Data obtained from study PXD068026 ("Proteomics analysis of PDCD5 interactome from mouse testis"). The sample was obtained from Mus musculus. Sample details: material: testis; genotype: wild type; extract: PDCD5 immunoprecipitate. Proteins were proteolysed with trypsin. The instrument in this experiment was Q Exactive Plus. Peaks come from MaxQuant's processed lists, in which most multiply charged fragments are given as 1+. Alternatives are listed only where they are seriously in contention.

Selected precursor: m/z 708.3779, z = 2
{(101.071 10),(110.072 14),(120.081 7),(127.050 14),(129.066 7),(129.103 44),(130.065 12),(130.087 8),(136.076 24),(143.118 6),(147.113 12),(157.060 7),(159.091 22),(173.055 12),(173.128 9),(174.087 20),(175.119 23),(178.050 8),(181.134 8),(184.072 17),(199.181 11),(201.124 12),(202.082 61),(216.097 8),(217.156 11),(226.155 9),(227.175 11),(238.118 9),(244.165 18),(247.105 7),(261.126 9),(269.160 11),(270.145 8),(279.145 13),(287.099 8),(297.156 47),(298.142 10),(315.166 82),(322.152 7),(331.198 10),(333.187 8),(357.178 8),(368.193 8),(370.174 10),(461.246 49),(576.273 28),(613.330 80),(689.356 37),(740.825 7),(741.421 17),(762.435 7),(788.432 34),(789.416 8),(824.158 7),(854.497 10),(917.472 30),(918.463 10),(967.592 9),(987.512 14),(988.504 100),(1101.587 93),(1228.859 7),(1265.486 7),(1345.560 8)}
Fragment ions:
| m/z | ion |
|---|---|
| 175.119 | y1 +R |
| 333.187 | y3 +SA |
| 461.246 | y4 +Q |
| 576.273 | y5 +D |
| 689.356 | y6 +L |
| 788.432 | y7 +V |
| 917.472 | y8 +Q[Deamidated] |
| 988.504 | y9 +A |
| 1101.587 | y10 +L |
| 202.082 | b2 +NS |
| 315.166 | b3 +I |
| 184.072 | b2-H2O |
| 297.156 | b3-H2O |
| 298.142 | b3-NH3 |
| 174.087 | a2 |
| 173.128 | int SI-CO |
| 199.181 | int IL-CO |
| 201.124 | int SI |
| 216.097 | int QS |
| 227.175 | int IL |
| 357.178 | int LDQ |
| 101.071 | immonium Q |
First choice: NSILAQ[Deamidated]VLDQSAR 99%
Modifications: deamidation on Q6
Chemical formula: C59H102N18O22
Monoisotopic mass: 1414.7416 Da
Error: -0.3 ppm
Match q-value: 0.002
Source protein: Programmed cell death protein 5 (Pdcd5, P56812)
Observed mass: 1414.741 Da